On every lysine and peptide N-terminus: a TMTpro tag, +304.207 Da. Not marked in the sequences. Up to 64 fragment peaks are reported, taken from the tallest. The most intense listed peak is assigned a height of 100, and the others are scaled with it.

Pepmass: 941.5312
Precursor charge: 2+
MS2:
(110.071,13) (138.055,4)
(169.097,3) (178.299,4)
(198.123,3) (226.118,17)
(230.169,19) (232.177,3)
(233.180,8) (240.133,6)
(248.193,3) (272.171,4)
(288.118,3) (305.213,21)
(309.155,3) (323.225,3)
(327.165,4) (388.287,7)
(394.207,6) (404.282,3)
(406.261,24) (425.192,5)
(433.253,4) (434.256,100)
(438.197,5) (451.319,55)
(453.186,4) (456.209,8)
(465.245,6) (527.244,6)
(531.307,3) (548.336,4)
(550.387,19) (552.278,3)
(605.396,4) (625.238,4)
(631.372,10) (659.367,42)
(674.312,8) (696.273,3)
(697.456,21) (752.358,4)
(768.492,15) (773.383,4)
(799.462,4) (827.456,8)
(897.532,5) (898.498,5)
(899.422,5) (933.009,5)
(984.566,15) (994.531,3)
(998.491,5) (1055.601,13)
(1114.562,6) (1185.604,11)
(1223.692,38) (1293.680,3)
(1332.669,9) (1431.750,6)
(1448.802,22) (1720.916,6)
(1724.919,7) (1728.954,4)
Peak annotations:
169.097	int PA
198.123	int PQ-CO
226.118	int PQ
240.133	int PAA
288.118	int ASE
305.213	intact tag
327.165	int PAAS
394.207	int PQPA
406.261	a1
434.256	b1
451.319	y1
456.209	int PAASE
465.245	int PQPAA
527.244	int PAASEA
531.307	b2
550.387	y2
552.278	int PQPAAS
631.372	a3
659.367	b3
697.456	y3
768.492	y4
799.462	a5
827.456	b5
897.532	y5
898.498	b6
933.009	precursor-NH3²⁺
984.566	y6
1055.601	y7
1114.562	b8
1185.604	b9
1223.692	y9
1332.669	b10
1431.750	b11
1448.802	y11
Candidate: EPQPAASEAFVK
Assignment confidence: high
Other possibilities: none
Formula: C73[13C]14H138N16[15N]4O25 | Precursor mass error: -0.8 ppm | Cleavages seen: 10 of 11 | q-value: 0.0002 | Stretches of unproven order: P4-A5

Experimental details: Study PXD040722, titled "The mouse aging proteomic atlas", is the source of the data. Species: Mus musculus. The sample: strain: C57BL/6J; genotype: wild type; mixed in run: ages 6, 15, 24 and 30 months. The digest was prepared with trypsin. Spectra from Orbitrap Fusion Lumos.